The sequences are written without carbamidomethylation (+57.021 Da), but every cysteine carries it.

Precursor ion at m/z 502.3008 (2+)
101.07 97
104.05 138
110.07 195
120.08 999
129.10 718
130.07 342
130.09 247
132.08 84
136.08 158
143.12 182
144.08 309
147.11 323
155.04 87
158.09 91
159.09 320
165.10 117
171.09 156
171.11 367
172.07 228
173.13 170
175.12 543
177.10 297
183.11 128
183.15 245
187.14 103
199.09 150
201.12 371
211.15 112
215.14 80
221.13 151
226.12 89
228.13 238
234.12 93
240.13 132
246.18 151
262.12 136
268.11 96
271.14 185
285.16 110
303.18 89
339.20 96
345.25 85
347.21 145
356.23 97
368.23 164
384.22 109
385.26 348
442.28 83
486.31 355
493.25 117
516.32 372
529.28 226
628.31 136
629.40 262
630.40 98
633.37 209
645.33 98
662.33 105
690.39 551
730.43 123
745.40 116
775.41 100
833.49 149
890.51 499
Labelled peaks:
y1 +K	147.11
y2 +V	246.18
y3 +V	345.25
y5 +GN	516.32
y6 +L	629.40
y8 +GF	833.49
y9 +G	890.51
b2 +IG	171.11
b3 +G	228.13
y1-H2O	129.10
y1-NH3	130.09
a2	143.12
internal-GGF	262.12
internal-GNV	271.14
internal-LGNV	384.22
imm(F)	120.08
Potential peptides:
1) IGGFLGNVVK | firm, 99%
Modified residues: none
Molecular formula: C47H78N12O12
Calculated mass: 1002.5862 Da
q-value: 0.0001
Source protein: BSD domain-containing protein (NCU03906, F5H9U3)
Precursor neutral mass: 1002.587 Da

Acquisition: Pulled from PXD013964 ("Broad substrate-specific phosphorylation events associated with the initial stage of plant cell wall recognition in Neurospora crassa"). The sample under study is from Neurospora crassa. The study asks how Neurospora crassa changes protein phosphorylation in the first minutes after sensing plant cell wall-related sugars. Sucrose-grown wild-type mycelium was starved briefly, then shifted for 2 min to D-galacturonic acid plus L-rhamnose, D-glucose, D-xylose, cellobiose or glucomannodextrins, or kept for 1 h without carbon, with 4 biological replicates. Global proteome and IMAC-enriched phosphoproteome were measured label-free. Sample conditions: strain: FGSC 2489; genotype: wild type; medium: Vogel's salts, pre-grown on 2% sucrose; treatment: glucomannodextrins; dose: 2 mM; time: 2 minute. The proteins had been digested by trypsin. Spectra were acquired on Q Exactive.